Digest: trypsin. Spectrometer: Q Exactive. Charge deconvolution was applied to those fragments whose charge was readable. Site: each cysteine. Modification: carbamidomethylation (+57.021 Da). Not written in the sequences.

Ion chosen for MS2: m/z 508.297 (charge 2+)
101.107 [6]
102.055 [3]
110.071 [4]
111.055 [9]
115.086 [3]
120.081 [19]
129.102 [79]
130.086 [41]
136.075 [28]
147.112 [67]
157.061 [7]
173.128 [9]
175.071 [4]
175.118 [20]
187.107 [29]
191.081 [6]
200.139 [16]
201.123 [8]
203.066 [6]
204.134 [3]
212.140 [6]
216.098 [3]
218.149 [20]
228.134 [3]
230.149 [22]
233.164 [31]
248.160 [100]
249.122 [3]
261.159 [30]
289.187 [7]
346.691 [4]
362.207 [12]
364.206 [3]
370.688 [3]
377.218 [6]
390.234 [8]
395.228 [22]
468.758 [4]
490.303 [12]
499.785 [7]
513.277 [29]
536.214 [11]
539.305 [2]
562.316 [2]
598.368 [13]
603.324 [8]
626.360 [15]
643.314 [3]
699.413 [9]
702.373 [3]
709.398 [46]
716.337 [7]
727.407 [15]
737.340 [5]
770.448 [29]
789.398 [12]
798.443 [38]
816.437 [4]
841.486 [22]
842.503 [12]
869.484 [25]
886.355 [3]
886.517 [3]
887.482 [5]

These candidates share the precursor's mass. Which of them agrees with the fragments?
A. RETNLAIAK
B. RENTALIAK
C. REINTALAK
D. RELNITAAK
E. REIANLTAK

Answer D: RELNITAAK. The b and y ion matches total 4 for A, 4 for B, 5 for C, 10 for D and 4 for E.

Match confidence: firm, 98%
Matched peaks:
m/z 129.102: y1-H2O
m/z 147.112: y1
m/z 709.398: b6-H2O
m/z 130.086: y1-NH3
m/z 798.443: b7
m/z 513.277: b4
m/z 770.448: a7
m/z 187.107: y4-NH3++
m/z 869.484: b8
m/z 841.486: a8
m/z 218.149: y2
m/z 200.139: y2-H2O
m/z 727.407: b6
m/z 626.360: b5
m/z 598.368: a5
m/z 699.413: a6
m/z 201.123: y2-NH3
m/z 390.234: y4
m/z 289.187: y3
m/z 499.785: precursor-NH3++
m/z 101.107: Imm-K
m/z 102.055: Imm-E
m/z 364.206: b6++